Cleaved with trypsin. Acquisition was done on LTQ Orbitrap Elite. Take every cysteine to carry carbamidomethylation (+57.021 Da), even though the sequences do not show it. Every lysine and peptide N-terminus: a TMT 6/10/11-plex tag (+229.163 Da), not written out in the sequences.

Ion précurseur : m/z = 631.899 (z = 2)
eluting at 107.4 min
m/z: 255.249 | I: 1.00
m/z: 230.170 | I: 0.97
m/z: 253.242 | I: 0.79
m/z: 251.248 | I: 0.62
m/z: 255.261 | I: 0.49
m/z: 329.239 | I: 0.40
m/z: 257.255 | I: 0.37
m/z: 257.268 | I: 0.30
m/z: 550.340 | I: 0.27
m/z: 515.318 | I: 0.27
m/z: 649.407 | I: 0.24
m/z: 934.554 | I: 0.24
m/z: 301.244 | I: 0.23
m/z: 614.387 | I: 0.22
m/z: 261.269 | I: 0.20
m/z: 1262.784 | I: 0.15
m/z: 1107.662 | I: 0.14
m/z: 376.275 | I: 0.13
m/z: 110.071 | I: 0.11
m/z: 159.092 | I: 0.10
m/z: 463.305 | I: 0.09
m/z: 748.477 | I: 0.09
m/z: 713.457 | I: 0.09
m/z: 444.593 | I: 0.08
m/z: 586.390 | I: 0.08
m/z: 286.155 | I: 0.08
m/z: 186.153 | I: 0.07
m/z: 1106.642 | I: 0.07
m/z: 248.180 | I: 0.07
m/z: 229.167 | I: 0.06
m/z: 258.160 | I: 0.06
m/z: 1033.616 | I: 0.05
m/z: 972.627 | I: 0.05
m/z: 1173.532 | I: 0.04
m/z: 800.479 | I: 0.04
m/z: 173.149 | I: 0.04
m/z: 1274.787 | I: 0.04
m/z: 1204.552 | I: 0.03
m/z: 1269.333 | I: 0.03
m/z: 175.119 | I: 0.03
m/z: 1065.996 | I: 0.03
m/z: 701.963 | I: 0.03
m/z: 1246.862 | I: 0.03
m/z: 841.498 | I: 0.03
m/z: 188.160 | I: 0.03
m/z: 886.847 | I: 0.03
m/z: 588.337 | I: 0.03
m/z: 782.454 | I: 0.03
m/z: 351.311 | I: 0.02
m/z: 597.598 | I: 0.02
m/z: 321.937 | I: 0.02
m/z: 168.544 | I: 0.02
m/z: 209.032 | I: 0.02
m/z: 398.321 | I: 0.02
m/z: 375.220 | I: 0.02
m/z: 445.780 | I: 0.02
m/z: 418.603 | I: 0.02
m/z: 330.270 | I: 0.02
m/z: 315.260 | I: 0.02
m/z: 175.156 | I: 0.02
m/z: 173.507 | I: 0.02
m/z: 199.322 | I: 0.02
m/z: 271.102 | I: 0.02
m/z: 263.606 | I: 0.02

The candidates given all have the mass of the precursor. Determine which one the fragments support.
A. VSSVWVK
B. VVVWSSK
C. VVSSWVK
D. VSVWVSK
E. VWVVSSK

E, i.e. VWVVSSK. The b and y ions that match come to 3 for A, 7 for B, 3 for C, 5 for D and 11 for E.

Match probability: 0.99
Annotation: 376.275 -> y1 | 463.305 -> y2 | 550.340 -> y3 | 649.407 -> y4 | 748.477 -> y5 | 934.554 -> y6 | 329.239 -> b1 | 515.318 -> b2 | 614.387 -> b3 | 713.457 -> b4 | 800.479 -> b5 | 301.244 -> a1 | 586.390 -> a3 | 1262.784 -> precursor | 159.092 -> Imm-W | 230.170 -> whole tag